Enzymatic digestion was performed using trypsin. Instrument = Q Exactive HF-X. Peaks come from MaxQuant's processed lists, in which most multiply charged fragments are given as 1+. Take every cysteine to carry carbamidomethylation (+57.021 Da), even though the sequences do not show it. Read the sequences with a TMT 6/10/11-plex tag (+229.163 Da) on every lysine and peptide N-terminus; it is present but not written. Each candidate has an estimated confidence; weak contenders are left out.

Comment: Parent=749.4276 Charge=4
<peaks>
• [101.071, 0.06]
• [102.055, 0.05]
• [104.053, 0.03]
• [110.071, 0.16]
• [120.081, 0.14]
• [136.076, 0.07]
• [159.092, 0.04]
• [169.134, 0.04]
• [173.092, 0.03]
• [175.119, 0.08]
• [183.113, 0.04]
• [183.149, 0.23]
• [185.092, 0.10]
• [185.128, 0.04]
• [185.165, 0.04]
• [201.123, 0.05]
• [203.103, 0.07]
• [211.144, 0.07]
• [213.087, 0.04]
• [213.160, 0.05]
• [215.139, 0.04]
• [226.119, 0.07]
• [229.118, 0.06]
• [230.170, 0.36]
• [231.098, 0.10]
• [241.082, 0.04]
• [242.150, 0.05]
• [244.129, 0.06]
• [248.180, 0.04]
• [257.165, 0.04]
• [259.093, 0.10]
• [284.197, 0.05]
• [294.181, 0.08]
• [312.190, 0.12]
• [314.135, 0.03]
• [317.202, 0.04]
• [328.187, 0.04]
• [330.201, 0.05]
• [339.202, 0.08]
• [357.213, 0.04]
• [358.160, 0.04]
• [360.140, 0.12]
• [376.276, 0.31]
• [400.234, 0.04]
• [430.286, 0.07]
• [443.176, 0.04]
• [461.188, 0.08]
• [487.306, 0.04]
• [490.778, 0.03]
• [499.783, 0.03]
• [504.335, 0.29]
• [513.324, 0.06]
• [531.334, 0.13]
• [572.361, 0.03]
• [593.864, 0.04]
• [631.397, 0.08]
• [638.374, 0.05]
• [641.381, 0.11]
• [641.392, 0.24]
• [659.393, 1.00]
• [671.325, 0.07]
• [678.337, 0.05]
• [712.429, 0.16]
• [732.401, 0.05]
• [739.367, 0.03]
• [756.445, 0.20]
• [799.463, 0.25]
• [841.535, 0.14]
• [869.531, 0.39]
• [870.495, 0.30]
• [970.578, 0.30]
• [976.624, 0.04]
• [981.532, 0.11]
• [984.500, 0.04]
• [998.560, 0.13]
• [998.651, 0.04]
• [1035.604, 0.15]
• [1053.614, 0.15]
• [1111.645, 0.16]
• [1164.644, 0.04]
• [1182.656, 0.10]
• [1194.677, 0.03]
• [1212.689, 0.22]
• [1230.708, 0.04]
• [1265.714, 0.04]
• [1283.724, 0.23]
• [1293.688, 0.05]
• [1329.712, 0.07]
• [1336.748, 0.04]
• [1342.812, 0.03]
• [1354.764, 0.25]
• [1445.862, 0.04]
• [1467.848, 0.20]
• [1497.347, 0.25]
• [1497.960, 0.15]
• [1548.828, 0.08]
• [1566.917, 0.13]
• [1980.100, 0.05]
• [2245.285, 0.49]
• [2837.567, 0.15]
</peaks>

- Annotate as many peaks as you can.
  376.276 is y1, 504.335 is y2, 641.392 is y3, 712.429 is y4, 799.463 is y5, 400.234 is y5++, 870.495 is y6, 998.560 is y7, 499.783 is y7++, 1111.645 is y8, 1212.689 is y9, 1283.724 is y10, 1354.764 is y11, 1467.848 is y12, 1566.917 is y13, 317.202 is b1, 430.286 is b2, 531.334 is b3, 659.393 is b4, 756.445 is b5, 869.531 is b6, 970.578 is b7, 1329.712 is b10, 487.306 is y2-NH3, 981.532 is y7-NH3, 490.778 is y7-H2O++, 1194.677 is y9-H2O, 1265.714 is y10-H2O, 1336.748 is y11-H2O, 513.324 is b3-H2O, 641.381 is b4-H2O, 1053.614 is b8-H2O, 1182.656 is b9-H2O, 1980.100 is b17-NH3, 631.397 is a4, 841.535 is a6, 173.092 is internal-AT, 183.149 is internal-PI-CO, 185.092 is internal-TT-H2O, 185.128 is internal-IA, 185.165 is internal-VI-CO, 201.123 is internal-EV-CO, 203.103 is internal-TT, 211.144 is internal-PI, 213.087 is internal-TE-H2O, 213.160 is internal-VI, 215.139 is internal-LT, 226.119 is internal-QP, 229.118 is internal-EV, 231.098 is internal-TE, 241.082 is internal-EE-H2O, 242.150 is internal-LQ, 244.129 is internal-AAT, 259.093 is internal-EE, 284.197 is internal-VIA, 294.181 is internal-PIT-H2O, 312.190 is internal-PIT, 328.187 is internal-EVV, 339.202 is internal-QPI, 357.213 is internal-IAAT, 358.160 is internal-EEV, 360.140 is internal-TEE, 461.188 is internal-TTEE, 671.325 is internal-PITTEE, 101.071 is imm Q, 102.055 is imm E, 110.071 is imm H, 230.170 is intact tag

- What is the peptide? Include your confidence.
    SLTQPITTEEVVIAATLQASAHQK, near certain, 99%

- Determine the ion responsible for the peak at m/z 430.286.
  Peak m/z 430.286 -> b2: the first 2 residues (SL), charge 1+.

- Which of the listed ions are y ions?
  y1, y2, y3, y4, y5, y6, y7, y8, y9, y10, y11, y12 and y13.